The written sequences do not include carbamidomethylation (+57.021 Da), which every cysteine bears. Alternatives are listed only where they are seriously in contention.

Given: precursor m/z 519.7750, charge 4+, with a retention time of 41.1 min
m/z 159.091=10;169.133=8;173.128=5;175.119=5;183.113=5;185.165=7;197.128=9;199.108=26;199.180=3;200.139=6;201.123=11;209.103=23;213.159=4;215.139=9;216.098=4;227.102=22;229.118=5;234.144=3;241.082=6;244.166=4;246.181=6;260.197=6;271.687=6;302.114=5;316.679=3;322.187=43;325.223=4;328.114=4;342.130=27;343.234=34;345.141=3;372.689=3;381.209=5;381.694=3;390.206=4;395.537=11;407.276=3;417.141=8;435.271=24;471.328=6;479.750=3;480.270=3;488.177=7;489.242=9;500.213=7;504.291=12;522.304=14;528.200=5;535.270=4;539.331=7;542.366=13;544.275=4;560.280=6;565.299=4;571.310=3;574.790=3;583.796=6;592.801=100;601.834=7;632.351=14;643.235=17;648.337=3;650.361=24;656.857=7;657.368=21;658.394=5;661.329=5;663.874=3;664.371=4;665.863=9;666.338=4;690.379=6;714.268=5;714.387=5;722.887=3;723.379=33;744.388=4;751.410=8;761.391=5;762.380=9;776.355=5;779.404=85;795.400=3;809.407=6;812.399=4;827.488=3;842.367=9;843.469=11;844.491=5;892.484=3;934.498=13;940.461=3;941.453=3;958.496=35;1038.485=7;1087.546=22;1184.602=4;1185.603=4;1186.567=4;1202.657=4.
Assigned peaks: none
Peptide matches: unidentified

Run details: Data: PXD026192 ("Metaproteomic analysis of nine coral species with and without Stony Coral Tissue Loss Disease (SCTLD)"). Experimental condition: organism: Dichocoenia stokesii; material: coral nubbin (tissue with skeleton). Protease used: trypsin. MS instrument: Orbitrap Fusion Lumos.